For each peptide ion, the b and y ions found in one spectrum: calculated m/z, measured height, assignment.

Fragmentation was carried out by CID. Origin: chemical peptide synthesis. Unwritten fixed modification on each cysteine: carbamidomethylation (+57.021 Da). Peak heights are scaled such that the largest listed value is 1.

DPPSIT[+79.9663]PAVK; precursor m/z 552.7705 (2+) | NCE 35
213.087 <0.17> <b2+>
246.181 <0.02> <y2+>
298.146 <0.02> <y5++>
310.140 <0.27> <b3+>
317.218 <0.01> <y3+>
354.688 <0.02> <y6++>
397.172 <0.11> <b4+>
398.204 <0.03> <y7++>
414.271 <0.22> <y4+>
446.731 <1.00> <y8++>
495.257 <0.38> <y9++>
510.256 <0.11> <b5+>
595.285 <0.13> <y5+>
691.270 <0.02> <b6+>
708.369 <0.09> <y6+>
788.323 <0.03> <b7+>
795.401 <0.18> <y7+>
859.360 <0.03> <b8+>
892.454 <0.70> <y8+>
958.428 <0.05> <b9+>

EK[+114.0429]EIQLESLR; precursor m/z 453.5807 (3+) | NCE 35
175.119 <0.04> <y1+>
252.642 <0.05> <y4++>
288.203 <0.05> <y2+>
307.661 <0.04> <b4++>
309.184 <0.45> <y5++>
372.188 <0.29> <b2+>
373.214 <0.12> <y6++>
375.235 <0.40> <y3+>
428.232 <0.26> <b6++>
429.756 <0.04> <y7++>
492.753 <0.16> <b7++>
494.277 <0.02> <y8++>
501.230 <0.02> <b3+>
504.278 <0.82> <y4+>
536.269 <0.02> <b8++>
614.314 <0.06> <b4+>
615.346 <0.01> <y9++>
617.362 <1.00> <y5+>
742.373 <0.13> <b5+>
745.420 <0.02> <y6+>
855.457 <0.02> <b6+>

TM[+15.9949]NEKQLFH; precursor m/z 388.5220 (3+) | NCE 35
156.077 <0.26> <y1+>
249.090 <0.11> <b2+>
272.648 <0.05> <y4++>
303.145 <0.13> <y2+>
310.639 <0.05> <b5++>
336.695 <0.10> <y5++>
363.133 <0.04> <b3+>
374.668 <0.05> <b6++>
401.216 <0.04> <y6++>
416.229 <0.20> <y3+>
431.210 <0.02> <b7++>
458.238 <1.00> <y7++>
492.176 <0.11> <b4+>
504.745 <0.08> <b8++>
531.755 <0.59> <y8++>
544.288 <0.11> <y4+>
620.271 <0.09> <b5+>
672.383 <0.01> <y5+>
748.329 <0.01> <b6+>

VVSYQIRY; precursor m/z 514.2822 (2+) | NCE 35
182.081 <0.05> <y1+>
199.144 <0.24> <b2+>
286.176 <0.04> <b3+>
338.182 <0.11> <y2+>
415.214 <0.10> <y6++>
423.745 <0.17> <b7++>
449.239 <0.01> <b4+>
451.266 <0.10> <y3+>
464.748 <0.02> <y7++>
577.298 <0.05> <b5+>
579.325 <0.12> <y4+>
690.382 <0.05> <b6+>
742.388 <0.09> <y5+>
829.420 <1.00> <y6+>
846.483 <0.13> <b7+>
928.489 <0.02> <y7+>

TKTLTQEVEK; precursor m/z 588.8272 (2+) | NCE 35
230.150 <0.28> <b2+>
276.155 <0.03> <y2+>
331.198 <0.07> <b3+>
375.224 <0.05> <y3+>
444.282 <0.08> <b4+>
474.256 <0.06> <y8++>
504.266 <0.05> <y4+>
515.774 <0.01> <b9++>
538.303 <0.10> <y9++>
545.329 <0.03> <b5+>
632.325 <0.07> <y5+>
673.388 <0.02> <b6+>
733.373 <0.26> <y6+>
802.430 <0.05> <b7+>
846.457 <0.34> <y7+>
901.499 <0.07> <b8+>
947.504 <1.00> <y8+>
1030.542 <0.20> <b9+>

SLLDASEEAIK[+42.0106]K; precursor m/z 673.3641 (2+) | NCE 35
201.123 <0.09> <b2+>
314.207 <0.15> <b3+>
317.218 <0.50> <y2+>
429.234 <0.15> <b4+>
430.302 <0.37> <y3+>
459.251 <0.02> <y8++>
500.271 <0.26> <b5+>
501.340 <0.44> <y4+>
516.764 <0.01> <y9++>
573.306 <0.99> <y10++>
587.304 <0.15> <b6+>
600.311 <0.01> <b11++>
629.848 <0.04> <y11++>
630.382 <0.37> <y5+>
716.346 <0.14> <b7+>
759.425 <0.37> <y6+>
845.389 <0.23> <b8+>
846.457 <1.00> <y7+>
916.426 <0.27> <b9+>
917.494 <0.53> <y8+>
1029.510 <0.40> <b10+>
1032.521 <0.88> <y9+>
1145.605 <0.42> <y10+>
1199.615 <0.72> <b11+>

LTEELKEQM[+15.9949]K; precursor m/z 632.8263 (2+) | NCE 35
215.139 <0.11> <b2+>
294.148 <0.11> <y2+>
340.176 <0.05> <y5++>
344.182 <0.05> <b3+>
357.705 <0.05> <b6++>
396.718 <0.05> <y6++>
422.207 <0.13> <y3+>
461.239 <0.09> <y7++>
473.224 <0.42> <b4+>
486.256 <0.06> <b8++>
525.760 <0.58> <y8++>
551.249 <0.66> <y4+>
559.774 <0.06> <b9++>
576.284 <1.00> <y9++>
586.308 <0.23> <b5+>
679.344 <0.70> <y5+>
714.403 <0.08> <b6+>
792.428 <0.49> <y6+>
843.446 <0.26> <b7+>
921.471 <0.28> <y7+>
971.504 <0.14> <b8+>
1050.514 <0.37> <y8+>
1118.540 <0.20> <b9+>
1151.561 <0.03> <y9+>

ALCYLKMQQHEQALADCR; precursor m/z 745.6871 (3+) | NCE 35
317.652 <0.01> <y5++>
335.150 <0.57> <y2+>
345.159 <0.06> <b3+>
417.200 <0.03> <y7++>
450.177 <0.02> <y3+>
481.722 <0.01> <y8++>
508.222 <0.05> <b4+>
521.214 <0.07> <y4+>
550.251 <0.06> <y9++>
614.280 <0.04> <y10++>
621.307 <0.09> <b5+>
634.298 <0.08> <y5+>
637.313 <0.06> <b10++>
678.310 <0.05> <y11++>
701.834 <0.18> <b11++>
705.335 <0.12> <y6+>
749.401 <0.01> <b6+>
765.863 <0.11> <b12++>
801.382 <0.12> <b13++>
807.877 <0.16> <y13++>
833.393 <0.13> <y7+>
857.924 <0.09> <b14++>
864.419 <0.16> <y14++>
880.442 <0.03> <b7+>
893.442 <0.05> <b15++>
945.951 <0.22> <y15++>
950.956 <1.00> <b16++>
962.436 <0.10> <y8+>
1008.501 <0.05> <b8+>
1025.966 <0.20> <y16++>
1099.495 <0.03> <y9+>
1136.559 <0.06> <b9+>

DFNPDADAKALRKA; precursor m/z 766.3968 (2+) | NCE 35
263.103 <0.04> <b2+>
374.251 <0.06> <y3+>
377.146 <0.04> <b3+>
379.256 <0.03> <y7++>
472.288 <0.11> <y9++>
474.198 <0.02> <b4+>
487.335 <0.11> <y4+>
529.801 <0.04> <y10++>
558.372 <0.23> <y5+>
578.328 <0.89> <y11++>
579.775 <0.04> <b11++>
589.225 <0.05> <b5+>
635.349 <0.27> <y12++>
657.826 <0.08> <b12++>
660.262 <0.04> <b6+>
686.467 <0.16> <y6+>
708.883 <1.00> <y13++>
721.873 <0.43> <b13++>
757.504 <0.88> <y7+>
775.289 <0.02> <b7+>
846.326 <0.04> <b8+>
872.531 <0.15> <y8+>
943.568 <0.31> <y9+>
974.421 <0.02> <b9+>
1045.458 <0.05> <b10+>
1058.595 <0.06> <y10+>
1155.648 <0.37> <y11+>
1158.543 <0.03> <b11+>
1269.691 <0.02> <y12+>
1314.644 <0.04> <b12+>

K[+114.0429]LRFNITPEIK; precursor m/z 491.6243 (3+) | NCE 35
147.113 <0.04> <y1+>
256.669 <0.02> <b3++>
260.197 <0.94> <y2+>
294.174 <0.09> <y5++>
330.203 <0.03> <b4++>
350.716 <0.02> <y6++>
356.229 <0.06> <b2+>
387.224 <0.24> <b5++>
389.239 <0.02> <y3+>
443.767 <0.59> <b6++>
481.271 <0.02> <y8++>
486.292 <0.48> <y4+>
494.290 <0.01> <b7++>
512.330 <0.05> <b3+>
542.817 <0.09> <b8++>
559.322 <0.44> <y9++>
587.340 <0.55> <y5+>
607.338 <1.00> <b9++>
615.864 <0.08> <y10++>
659.399 <0.03> <b4+>
663.880 <0.09> <b10++>
700.424 <0.11> <y6+>
773.442 <0.11> <b5+>
814.467 <0.02> <y7+>
886.526 <0.11> <b6+>
961.535 <0.01> <y8+>
987.573 <0.21> <b7+>